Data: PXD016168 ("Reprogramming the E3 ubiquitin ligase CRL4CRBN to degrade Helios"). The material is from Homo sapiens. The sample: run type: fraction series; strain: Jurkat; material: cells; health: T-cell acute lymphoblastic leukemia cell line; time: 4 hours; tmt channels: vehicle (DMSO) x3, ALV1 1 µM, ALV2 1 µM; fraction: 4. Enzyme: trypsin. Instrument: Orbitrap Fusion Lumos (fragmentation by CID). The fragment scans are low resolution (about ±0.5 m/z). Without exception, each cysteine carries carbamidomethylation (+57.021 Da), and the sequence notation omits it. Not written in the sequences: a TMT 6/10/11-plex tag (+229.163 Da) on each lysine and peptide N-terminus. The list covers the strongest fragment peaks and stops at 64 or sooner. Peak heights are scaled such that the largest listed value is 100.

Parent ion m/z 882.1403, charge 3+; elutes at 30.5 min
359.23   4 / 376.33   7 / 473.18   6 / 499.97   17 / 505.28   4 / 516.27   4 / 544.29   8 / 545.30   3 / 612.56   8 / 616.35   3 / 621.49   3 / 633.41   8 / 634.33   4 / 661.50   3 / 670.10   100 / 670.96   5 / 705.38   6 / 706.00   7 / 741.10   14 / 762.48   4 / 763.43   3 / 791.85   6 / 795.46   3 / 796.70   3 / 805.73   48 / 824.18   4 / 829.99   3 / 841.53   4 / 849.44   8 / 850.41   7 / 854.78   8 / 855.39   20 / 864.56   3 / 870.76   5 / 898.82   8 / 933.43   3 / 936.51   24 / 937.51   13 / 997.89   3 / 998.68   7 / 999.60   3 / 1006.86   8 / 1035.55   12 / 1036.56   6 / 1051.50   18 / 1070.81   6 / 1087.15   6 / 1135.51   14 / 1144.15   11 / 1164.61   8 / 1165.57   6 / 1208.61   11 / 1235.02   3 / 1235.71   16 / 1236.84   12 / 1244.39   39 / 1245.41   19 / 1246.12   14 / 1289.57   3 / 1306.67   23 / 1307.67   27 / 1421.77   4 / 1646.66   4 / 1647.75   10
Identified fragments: {"376.33": "y1", "505.28": "y2", "633.41": "y3", "762.48": "y4", "849.44": "y5", "936.51": "y6", "1035.55": "y7", "1164.61": "y8", "1235.71": "y9", "1306.67": "y10", "1421.77": "y11", "824.18": "y13++", "1051.50": "y15++", "473.18": "b2", "544.29": "b3", "998.68": "b5", "499.97": "b5++", "612.56": "b7++", "670.10": "b8++", "705.38": "b9++", "741.10": "b10++", "805.73": "b11++", "855.39": "b12++", "898.82": "b13++", "1070.81": "b16++", "1135.51": "b17++", "616.35": "y3-NH3", "516.27": "a3", "545.30": "b3 13C", "634.33": "y3 13C", "937.51": "y6 13C", "999.60": "b5 13C", "1036.56": "y7 13C", "1165.57": "y8 13C", "1236.84": "y9 13C"}
Shortlist:
* ENAPKPQDAAEVSSEQEK, 99%
Calculated monoisotopic mass: 2643.3960 Da; Share of listed intensity explained: 67%; Bonds covered: 14 of 17; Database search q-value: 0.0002